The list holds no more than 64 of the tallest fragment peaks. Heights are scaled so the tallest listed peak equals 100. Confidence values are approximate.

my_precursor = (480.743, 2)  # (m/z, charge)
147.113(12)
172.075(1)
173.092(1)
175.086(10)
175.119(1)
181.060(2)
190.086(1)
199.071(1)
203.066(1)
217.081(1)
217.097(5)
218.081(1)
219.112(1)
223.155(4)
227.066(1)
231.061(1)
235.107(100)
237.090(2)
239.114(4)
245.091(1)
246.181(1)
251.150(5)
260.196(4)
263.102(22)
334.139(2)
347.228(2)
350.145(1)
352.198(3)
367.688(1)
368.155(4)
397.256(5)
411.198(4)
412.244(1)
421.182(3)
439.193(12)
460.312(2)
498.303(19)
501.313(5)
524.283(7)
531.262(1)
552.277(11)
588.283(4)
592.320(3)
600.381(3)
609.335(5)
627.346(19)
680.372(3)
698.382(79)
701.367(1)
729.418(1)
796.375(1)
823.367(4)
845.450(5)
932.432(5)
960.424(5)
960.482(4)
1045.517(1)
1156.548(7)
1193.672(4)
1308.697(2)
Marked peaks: 147.113 -> y1 +K | 260.196 -> y2 +I | 397.256 -> y3 +H | 498.303 -> y4 +T | 627.346 -> y5 +E | 698.382 -> y6 +A | 845.450 -> y7 +F | 263.102 -> b2 +DF | 334.139 -> b3 +A | 609.335 -> y5-18 | 680.372 -> y6-18 | 245.091 -> b2-18 | 235.107 -> a2 | 960.482 -> parent | 219.112 -> int. FA | 223.155 -> int. HI-28 | 239.114 -> int. TH | 251.150 -> int. HI | 350.145 -> int. ETH-18 | 352.198 -> int. THI | 368.155 -> int. ETH | 439.193 -> int. AETH
Shortlist:
  DFAETHIK (0.99)
Modifications: none | Molecular formula: C43H65N11O14 | Calculated monoisotopic mass: 959.4712 Da | Share of listed intensity explained: 74% | Backbone bonds with an ion: 7 of 7 | Protein: Leucine-rich PPR motif-containing protein, mitochondrial (Lrpprc, Q6PB66) | Position in protein: 1090-1097 | Neutral mass: 959.471 Da | Order taken from the database: none

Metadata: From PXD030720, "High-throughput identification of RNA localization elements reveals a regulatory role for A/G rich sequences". The sample was obtained from Mus musculus. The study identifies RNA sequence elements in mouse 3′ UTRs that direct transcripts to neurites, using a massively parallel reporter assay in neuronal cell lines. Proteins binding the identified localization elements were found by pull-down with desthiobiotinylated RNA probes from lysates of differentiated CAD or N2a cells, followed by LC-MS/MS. Sample conditions: material: RNA pull-down eluate from differentiated neuronal cell lysate; extract: desthiobiotinylated RNA affinity purification. Protein digestion was performed with trypsin. Mass spectrometer used: Q Exactive HF. Note that fragments of known charge are reported as if singly charged.